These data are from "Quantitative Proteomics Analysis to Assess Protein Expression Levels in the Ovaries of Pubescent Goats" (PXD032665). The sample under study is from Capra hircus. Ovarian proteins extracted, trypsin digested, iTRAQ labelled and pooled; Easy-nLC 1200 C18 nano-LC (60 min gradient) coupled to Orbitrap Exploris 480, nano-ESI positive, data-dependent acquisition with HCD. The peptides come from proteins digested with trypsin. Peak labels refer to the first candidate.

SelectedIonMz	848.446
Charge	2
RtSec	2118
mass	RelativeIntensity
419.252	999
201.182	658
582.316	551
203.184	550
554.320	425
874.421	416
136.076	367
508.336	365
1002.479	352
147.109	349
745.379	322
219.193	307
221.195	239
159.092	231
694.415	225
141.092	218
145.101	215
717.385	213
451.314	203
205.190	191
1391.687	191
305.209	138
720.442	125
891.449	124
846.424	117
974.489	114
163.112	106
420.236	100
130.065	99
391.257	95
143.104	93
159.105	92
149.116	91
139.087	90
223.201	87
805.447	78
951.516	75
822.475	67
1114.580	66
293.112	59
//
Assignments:
y_1	451.31
y_2	508.34
y_3	694.42
y_4	822.48
y_5	951.52
y_6	1114.58
b_1	419.25
b_2	582.32
b_3	745.38
b_4	874.42
b_5	1002.48
y_4-17	805.45
a_1	391.26
a_2	554.32
a_3	717.39
a_4	846.42
a_5	974.49
int(YE)	293.11
immonium Y	136.08
immonium W	159.09
intact tag	305.21
Putative IDs:
1) (itraq8)-NYYEQWGK(itraq8) 99%
PTMs: an iTRAQ 8-plex tag on the N-terminus and an iTRAQ 8-plex tag on K8; Elemental formula: C65[13C]14H114N18[15N]2O21; Theoretical neutral mass: 1694.8878 Da; Explained intensity: 58%; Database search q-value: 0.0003; Neutral mass: 1694.877 Da; Order not fixed by the main ion series: none